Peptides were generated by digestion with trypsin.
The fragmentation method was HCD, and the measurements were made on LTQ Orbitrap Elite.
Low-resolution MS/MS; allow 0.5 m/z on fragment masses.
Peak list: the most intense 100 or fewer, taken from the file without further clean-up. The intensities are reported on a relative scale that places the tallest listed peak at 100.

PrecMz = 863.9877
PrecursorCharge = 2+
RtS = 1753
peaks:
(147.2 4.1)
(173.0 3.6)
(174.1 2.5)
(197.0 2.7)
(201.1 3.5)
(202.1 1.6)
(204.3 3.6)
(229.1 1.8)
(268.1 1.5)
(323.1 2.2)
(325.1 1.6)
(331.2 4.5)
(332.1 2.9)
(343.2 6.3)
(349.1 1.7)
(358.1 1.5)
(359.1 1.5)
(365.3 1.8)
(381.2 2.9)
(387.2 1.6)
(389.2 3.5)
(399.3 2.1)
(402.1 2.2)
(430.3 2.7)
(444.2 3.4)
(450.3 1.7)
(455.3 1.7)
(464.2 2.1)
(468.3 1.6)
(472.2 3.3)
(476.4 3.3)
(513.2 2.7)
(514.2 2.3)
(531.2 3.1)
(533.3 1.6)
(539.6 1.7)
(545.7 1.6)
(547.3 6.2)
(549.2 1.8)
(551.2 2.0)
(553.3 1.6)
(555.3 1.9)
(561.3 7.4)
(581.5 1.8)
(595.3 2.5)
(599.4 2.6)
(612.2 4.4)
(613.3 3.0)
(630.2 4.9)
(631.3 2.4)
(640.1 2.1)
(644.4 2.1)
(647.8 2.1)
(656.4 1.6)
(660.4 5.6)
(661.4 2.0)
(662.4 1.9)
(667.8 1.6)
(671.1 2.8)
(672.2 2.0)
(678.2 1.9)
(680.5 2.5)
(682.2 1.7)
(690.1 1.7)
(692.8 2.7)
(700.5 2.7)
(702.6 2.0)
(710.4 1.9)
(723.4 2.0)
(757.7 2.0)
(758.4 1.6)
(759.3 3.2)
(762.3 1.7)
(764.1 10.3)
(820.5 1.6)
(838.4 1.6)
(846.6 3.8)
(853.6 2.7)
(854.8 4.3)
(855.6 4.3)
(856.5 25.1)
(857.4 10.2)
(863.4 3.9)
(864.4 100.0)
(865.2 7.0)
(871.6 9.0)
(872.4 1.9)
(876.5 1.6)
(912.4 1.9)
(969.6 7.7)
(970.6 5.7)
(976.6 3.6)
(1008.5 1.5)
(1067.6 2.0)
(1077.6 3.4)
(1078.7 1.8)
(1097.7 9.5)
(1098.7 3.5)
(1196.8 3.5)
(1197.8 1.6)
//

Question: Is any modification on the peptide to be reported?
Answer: No.

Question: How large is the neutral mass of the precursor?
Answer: Using (m/z − 1.00728) × 2, the mass is 1725.961 Da.

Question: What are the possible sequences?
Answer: {"TVSENVKIPVIASGGAGK": "confident"}

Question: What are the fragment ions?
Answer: y1 147.2, b2 201.1, y2 204.3, y5 389.2, y6 476.4, b5-H2O 513.2, b5 531.2, y7 547.3, b6-H2O 612.2, b6 630.2, b6 isotope 631.3, y8 660.4, y8 isotope 661.4, b7 758.4, y9 759.3, y16^2 764.1, y10-H2O 838.4, y10 856.5, y10 isotope 857.4, b8 871.6, b8 isotope 872.4, y11 969.6, y11 isotope 970.6, b10 1067.6, y12 1097.7, y12 isotope 1098.7, y13 1196.8, y13 isotope 1197.8

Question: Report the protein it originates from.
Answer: Imidazole glycerol phosphate synthase subunit HisF (hisF, B8I5V6, Ruminiclostridium cellulolyticum), residues 191 to 208.

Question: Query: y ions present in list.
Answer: y1, y2, y5, y6, y7, y8, y9, y10, y11, y12, y13 and y16.

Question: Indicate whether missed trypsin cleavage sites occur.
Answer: Cleavage did not occur after K7; the total is 1.

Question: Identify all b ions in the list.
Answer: b2, b5, b6, b7, b8 and b10.